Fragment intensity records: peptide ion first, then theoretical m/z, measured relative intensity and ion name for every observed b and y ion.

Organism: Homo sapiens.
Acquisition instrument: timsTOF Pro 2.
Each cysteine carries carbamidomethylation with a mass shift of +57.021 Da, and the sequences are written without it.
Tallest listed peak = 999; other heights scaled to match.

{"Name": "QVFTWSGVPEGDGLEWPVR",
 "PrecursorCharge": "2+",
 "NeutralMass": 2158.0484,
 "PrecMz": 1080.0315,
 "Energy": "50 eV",
 "peaks": [[371.240, 999, "y3"], [375.203, 741, "b3"], [476.250, 779, "b4"], [557.319, 975, "y4"], [749.362, 846, "b6"], [856.468, 595, "y7"], [905.452, 950, "b8"], [1028.516, 300, "y9"], [1254.611, 245, "y11"], [1683.812, 558, "y15"]]}

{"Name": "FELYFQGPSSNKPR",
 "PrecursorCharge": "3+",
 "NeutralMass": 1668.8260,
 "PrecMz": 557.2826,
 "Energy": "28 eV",
 "peaks": [[277.118, 339, "b2"], [390.202, 425, "b3"], [421.728, 349, "y8++"], [485.757, 401, "y9++"], [514.310, 342, "y4"], [559.291, 290, "y10++"], [601.342, 280, "y5"], [640.823, 999, "y11++"], [688.374, 315, "y6"], [697.365, 840, "y12++"], [761.886, 515, "y13++"], [785.426, 176, "y7"], [842.448, 460, "y8"], [970.506, 149, "y9"], [1117.575, 242, "y10"]]}

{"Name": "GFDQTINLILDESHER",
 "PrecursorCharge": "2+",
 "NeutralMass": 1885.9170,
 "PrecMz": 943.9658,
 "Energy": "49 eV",
 "peaks": [[205.097, 92, "b2"], [304.162, 192, "y2"], [320.124, 259, "b3"], [441.220, 259, "y3"], [448.183, 374, "b4"], [528.253, 452, "y4"], [549.230, 688, "b5"], [657.295, 466, "y5"], [662.314, 370, "b6"], [772.322, 679, "y6"], [776.357, 219, "b7"], [885.406, 999, "y7"], [889.441, 381, "b8"], [998.490, 464, "y8"], [1002.525, 169, "b9"], [1111.574, 487, "y9"], [1115.609, 207, "b10"], [1225.617, 401, "y10"], [1338.701, 328, "y11"], [1439.749, 121, "y12"], [1567.807, 109, "y13"]]}

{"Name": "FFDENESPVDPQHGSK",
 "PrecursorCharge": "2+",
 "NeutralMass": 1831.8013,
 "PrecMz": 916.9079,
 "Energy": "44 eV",
 "peaks": [[291.166, 223, "y3"], [295.144, 180, "b2"], [410.171, 154, "b3"], [428.225, 300, "y4"], [653.257, 311, "b5"], [653.337, 999, "y6"], [768.363, 157, "y7"], [782.299, 191, "b6"], [869.331, 205, "b7"], [964.485, 420, "y9"], [966.384, 220, "b8"], [1051.517, 240, "y10"], [1065.452, 220, "b9"], [1180.479, 66, "b10"], [1180.559, 128, "y11"], [1294.602, 268, "y12"]]}

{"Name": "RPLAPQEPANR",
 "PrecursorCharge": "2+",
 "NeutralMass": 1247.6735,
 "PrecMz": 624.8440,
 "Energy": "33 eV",
 "peaks": [[438.282, 986, "b4"], [457.252, 999, "y4"], [535.335, 617, "b5"], [663.394, 483, "b6"], [792.436, 456, "b7"], [811.406, 644, "y7"], [882.443, 483, "y8"], [995.527, 557, "y9"], [1074.569, 583, "b10"], [1092.580, 577, "y10"]]}

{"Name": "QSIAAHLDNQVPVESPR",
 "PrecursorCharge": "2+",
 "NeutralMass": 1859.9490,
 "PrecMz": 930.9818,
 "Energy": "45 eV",
 "peaks": [[329.182, 777, "b3"], [359.204, 990, "y3"], [400.219, 537, "b4"], [488.246, 620, "y4"], [608.315, 537, "b6"], [684.367, 684, "y6"], [721.399, 611, "b7"], [836.426, 638, "b8"], [950.469, 509, "b9"], [1025.537, 500, "y9"], [1078.528, 999, "b10"], [1140.564, 333, "y10"], [1461.745, 731, "y13"]]}

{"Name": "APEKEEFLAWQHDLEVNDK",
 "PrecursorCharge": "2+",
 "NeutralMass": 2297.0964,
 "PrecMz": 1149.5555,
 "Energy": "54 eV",
 "peaks": [[376.183, 855, "y3"], [717.378, 666, "y6"], [832.405, 999, "y7"], [944.472, 977, "b8"], [1201.589, 866, "b10"], [1283.601, 500, "y10"]]}